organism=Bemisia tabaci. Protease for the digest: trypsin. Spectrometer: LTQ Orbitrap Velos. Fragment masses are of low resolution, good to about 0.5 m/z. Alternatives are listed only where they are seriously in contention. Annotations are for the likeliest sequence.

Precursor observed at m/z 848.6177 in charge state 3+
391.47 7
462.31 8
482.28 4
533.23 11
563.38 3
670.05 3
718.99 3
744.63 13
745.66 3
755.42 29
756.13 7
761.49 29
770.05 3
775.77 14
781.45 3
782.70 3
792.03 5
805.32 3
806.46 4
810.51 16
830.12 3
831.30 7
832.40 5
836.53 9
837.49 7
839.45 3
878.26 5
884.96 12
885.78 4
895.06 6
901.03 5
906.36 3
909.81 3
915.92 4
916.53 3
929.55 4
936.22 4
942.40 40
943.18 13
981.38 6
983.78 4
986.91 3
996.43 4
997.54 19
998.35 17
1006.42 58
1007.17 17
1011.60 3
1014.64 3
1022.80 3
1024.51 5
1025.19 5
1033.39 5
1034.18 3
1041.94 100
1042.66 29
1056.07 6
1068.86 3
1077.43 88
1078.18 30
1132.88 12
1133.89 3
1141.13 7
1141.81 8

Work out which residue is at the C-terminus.
R, arginine.

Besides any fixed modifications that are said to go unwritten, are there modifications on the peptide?
Affirmative: methylthio (MMTS) blocking on C8, methylthio (MMTS) blocking on C10 and methylthio (MMTS) blocking on C18.

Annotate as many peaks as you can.
b4 at 462.31, y4 at 482.28, b5 at 533.23, y12^2 at 744.63, y19^3 at 761.49, y13^2 or y20^3 at 810.51, y14^2 at 884.96, y15^2 at 942.40, y8 at 996.43, y16-18^2 at 997.54, y16^2 at 1006.42, y17^2 at 1041.94, y18^2 at 1077.43

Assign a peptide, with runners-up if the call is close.
DFQAAQDC[Methylthio]MC[Methylthio]DVEHMMDC[Methylthio]SAR
Confidence in the match: high, 99%

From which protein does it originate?
Neuroendocrine protein 7B2 (BEMITA_LOCUS5292, A0A9P0F1V5), residues 166 to 186.

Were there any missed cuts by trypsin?
Zero.

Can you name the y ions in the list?
y4, y8, y12, y14, y15, y16, y17, y18 and y19.